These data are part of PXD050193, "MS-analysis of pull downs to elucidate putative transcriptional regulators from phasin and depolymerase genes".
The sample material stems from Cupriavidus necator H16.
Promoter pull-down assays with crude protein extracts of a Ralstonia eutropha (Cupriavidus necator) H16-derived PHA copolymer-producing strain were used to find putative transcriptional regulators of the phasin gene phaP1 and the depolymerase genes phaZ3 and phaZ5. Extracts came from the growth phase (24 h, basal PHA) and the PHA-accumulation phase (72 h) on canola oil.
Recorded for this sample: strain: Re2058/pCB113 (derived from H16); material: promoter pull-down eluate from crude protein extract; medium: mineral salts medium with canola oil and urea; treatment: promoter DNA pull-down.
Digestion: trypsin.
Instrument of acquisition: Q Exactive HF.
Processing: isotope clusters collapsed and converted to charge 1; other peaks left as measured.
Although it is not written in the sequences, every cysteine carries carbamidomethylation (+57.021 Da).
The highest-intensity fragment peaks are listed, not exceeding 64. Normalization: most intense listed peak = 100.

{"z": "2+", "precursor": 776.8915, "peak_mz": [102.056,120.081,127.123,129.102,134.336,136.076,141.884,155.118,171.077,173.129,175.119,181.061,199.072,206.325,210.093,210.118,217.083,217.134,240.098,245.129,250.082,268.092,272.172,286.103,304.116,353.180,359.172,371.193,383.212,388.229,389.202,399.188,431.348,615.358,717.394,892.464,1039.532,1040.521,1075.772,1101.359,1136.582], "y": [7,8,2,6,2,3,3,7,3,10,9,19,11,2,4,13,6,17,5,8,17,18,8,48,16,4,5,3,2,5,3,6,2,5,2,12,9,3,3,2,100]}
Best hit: ESSIPFNYNLGGVR, firm
Formula: C69H105N19O22; Intensity explained: 65%; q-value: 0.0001; Protein match: ABC-type transporter, periplasmic component: PAAT family (H16_A0472, Q0KEE9); Order taken from the database: E1-S2, N7-Y8, N9-L10, G11-V13
Peak assignments: 175.119 y1; 388.229 y4; 615.358 y6; 892.464 y8; 1039.532 y9; 1136.582 y10; 217.083 b2; 304.116 b3; 199.072 b2-H2O; 286.103 b3-H2O; 399.188 b4-H2O; 102.056 a1; 217.134 int(PF-CO); 245.129 int(PF); 359.172 int(PFN); 120.081 immonium F; 136.076 immonium Y